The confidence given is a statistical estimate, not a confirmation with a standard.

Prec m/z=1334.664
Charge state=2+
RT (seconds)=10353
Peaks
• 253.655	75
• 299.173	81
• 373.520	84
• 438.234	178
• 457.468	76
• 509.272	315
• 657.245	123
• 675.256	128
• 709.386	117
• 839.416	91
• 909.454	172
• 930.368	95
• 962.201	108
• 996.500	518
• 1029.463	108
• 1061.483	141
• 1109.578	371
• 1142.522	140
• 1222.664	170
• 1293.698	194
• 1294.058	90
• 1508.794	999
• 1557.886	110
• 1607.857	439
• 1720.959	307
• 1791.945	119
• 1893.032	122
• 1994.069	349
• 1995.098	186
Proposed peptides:
1. DGSSGDGVTTALVSQALLSAESIAGSFK, 90%
Mods: none
Formula: C113H186N30O44
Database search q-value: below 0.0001
Source protein: Transcobalamin-like C-terminal domain-containing protein (NEMVEDRAFT_v1g241193, A7RWL1)
Protein positions: 233-260
Species: Nematostella vectensis
Order taken from the database: D1-V8, T10-A11, S14-Q15, A20-E21, S22-I23, G25-K28
Ions assigned: [(438.234, "y4"), (509.272, "y5"), (709.386, "y7"), (909.454, "y9"), (996.500, "y10"), (1109.578, "y11"), (1222.664, "y12"), (1293.698, "y13"), (1508.794, "y15"), (1607.857, "y16"), (1720.959, "y17"), (1893.032, "y19"), (1994.069, "y20"), (675.256, "b8"), (1061.483, "b12"), (657.245, "b8-H2O"), (930.368, "b11-H2O"), (1142.522, "b13-H2O")]

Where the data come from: Species: Nematostella vectensis. Digest: trypsin. Instrument used: Q Exactive. Fragmentation used: HCD.